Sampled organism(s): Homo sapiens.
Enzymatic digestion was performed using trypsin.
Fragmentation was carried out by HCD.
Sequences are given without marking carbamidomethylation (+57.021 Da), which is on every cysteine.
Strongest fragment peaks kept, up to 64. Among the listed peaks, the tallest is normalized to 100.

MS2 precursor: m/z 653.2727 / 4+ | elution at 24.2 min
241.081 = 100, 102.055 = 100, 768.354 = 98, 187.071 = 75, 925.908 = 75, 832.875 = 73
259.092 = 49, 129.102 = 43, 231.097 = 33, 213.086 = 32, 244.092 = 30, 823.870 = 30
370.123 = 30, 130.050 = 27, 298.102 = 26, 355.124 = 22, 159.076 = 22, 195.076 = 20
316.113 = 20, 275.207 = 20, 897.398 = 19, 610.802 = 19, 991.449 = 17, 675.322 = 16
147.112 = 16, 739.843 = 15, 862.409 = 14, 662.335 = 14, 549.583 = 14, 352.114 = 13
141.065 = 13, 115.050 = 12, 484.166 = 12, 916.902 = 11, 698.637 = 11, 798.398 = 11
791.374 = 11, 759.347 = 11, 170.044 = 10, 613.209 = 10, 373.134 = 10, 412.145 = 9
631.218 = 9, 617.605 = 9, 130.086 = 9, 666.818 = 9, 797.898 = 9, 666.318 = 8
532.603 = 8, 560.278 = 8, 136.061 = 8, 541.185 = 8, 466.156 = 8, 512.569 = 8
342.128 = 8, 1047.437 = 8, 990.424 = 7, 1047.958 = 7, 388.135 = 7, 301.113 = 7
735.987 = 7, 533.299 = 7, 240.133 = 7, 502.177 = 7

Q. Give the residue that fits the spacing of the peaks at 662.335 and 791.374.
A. The observed gap, 129.039, agrees with the residue mass of glutamate (E), 129.043.

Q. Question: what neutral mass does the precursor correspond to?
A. Neutral mass: 2609.062 Da; formula: (m/z − 1.00728) × 4.

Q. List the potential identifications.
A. EEEEGGEGEEGEETKEAEEEEKK (prob. 99%)

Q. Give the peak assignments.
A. 241.081 b2-H2O; 102.055 a1; 768.354 y13^2; 187.071 internal EG; 925.908 y16^2; 832.875 y14^2; 259.092 b2; 129.102 y1-H2O; 231.097 a2; 244.092 internal EGG; 823.870 y14-H2O^2; 370.123 b3-H2O; 298.102 internal EEG-H2O; 159.076 internal EG-CO; 316.113 internal EEG; 275.207 y2; 897.398 y15^2; 610.802 y10^2; 991.449 y8; 675.322 y11^2; 147.112 y1; 739.843 y12^2; 862.409 y7; 662.335 y5; 115.050 internal GG; 916.902 y16-H2O^2; 698.637 y19^3; 791.374 y6; 759.347 y13-H2O^2; 613.209 b6-H2O; 373.134 internal EEGG; 631.218 b6; 617.605 y16^3; 130.086 y1-NH3; 666.818 y11-H2O^2 13C; 666.318 y11-H2O^2; 560.278 y9^2; 512.569 y13^3; 990.424 y17^2; 388.135 b3; 301.113 internal GGEG